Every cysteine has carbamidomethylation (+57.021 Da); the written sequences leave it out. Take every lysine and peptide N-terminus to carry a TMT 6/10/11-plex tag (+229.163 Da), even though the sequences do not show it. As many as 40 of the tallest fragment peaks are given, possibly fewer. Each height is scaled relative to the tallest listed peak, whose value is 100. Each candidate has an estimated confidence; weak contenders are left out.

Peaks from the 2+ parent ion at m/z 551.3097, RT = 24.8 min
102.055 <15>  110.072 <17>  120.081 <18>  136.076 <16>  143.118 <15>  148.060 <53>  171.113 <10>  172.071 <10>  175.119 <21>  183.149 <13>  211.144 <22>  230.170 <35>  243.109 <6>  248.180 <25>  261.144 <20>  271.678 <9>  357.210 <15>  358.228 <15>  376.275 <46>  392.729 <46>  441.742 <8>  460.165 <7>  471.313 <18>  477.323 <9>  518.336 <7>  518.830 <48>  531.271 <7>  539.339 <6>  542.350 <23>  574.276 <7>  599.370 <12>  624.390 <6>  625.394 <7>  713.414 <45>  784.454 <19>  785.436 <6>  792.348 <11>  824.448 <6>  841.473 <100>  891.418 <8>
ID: QIAGNAGLE
Match confidence: 99%
Bond coverage: 8 of 8
Precursor neutral mass: 1100.605 Da
Cleavage: one end was not made by the enzyme
Fragment ions: immonium E at 102.055, y1 at 148.060, cleaved tag at 230.170, AGN internal at 243.109, y2 at 261.144, b1 at 358.228, b2 at 471.313, b3 at 542.350, b4 at 599.370, b5 at 713.414, b6 at 784.454, b7-NH3 at 824.448, b7 at 841.473

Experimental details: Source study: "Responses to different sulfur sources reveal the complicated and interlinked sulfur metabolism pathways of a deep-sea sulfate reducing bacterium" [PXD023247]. The origin of the sample is Oceanidesulfovibrio marinus. Experimental condition: run type: fraction series; strain: CS1; material: cells. Proteins were cut into peptides with trypsin. Mass spectrometer Q Exactive Plus, fragmentation HCD.